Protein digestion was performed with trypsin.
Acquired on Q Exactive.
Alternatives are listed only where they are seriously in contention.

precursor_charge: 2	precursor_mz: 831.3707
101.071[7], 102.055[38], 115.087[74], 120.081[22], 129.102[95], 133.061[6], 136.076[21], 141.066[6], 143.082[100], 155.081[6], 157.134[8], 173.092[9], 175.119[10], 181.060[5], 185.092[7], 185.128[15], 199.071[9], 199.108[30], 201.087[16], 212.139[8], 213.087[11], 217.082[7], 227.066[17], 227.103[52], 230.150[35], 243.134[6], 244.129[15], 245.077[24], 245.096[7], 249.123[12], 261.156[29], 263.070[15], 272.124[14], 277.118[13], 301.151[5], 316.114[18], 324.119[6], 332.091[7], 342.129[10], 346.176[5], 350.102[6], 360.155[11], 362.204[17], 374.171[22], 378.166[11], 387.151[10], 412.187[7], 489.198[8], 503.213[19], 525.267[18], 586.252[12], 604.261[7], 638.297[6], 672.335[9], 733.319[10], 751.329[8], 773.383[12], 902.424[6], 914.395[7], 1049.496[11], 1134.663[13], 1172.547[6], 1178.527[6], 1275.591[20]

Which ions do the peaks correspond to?
133.06 -> y1, 261.16 -> y2, 362.20 -> y3, 525.27 -> y4, 672.34 -> y5, 773.38 -> y6, 902.42 -> y7, 1049.50 -> y8, 1178.53 -> y9, 1275.59 -> y10, 638.30 -> y10 2+, 143.08 -> b2, 272.12 -> b3, 387.15 -> b4, 751.33 -> y12-H2O 2+, 115.09 -> a2, 244.13 -> a3, 316.11 -> int(AED), 324.12 -> int(EDP-H2O), 342.13 -> int(EDP), 360.16 -> int(FET-H2O), 374.17 -> int(PEF), 378.17 -> int(FET), 412.19 -> int(TFY), 489.20 -> int(DPEF), 503.21 -> int(PEFE), 604.26 -> int(PEFET), 102.06 -> immonium E, 120.08 -> immonium F, 136.08 -> immonium Y

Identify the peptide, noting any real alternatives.
AAEDPEFETFYTKN, 99%

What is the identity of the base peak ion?
m/z 143.082 is due to b2, that is, the first 2 residues (AA), charge 1+.